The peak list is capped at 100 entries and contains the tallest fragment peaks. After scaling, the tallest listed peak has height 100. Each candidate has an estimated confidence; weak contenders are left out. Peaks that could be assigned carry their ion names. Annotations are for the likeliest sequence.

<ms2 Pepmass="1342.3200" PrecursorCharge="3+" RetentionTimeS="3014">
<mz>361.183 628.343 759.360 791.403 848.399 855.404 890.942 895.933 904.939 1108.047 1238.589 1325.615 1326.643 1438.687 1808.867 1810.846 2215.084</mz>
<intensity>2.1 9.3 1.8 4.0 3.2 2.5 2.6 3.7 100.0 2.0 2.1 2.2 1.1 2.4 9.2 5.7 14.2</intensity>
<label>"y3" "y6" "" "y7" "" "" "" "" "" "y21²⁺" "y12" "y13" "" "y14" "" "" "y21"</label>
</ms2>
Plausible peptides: {"TTFN(deam)SIMKC(cam)DVDIRKDLYANTVLSGGTTMYPGIADR": "30%", "TTFNSIMKC(cam)DVDIRKDLYAN(deam)TVLSGGTTMYPGIADR": "25%"}
Observed mass: 4023.938 Da

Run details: organism=Homo sapiens. The method of fragmentation was HCD.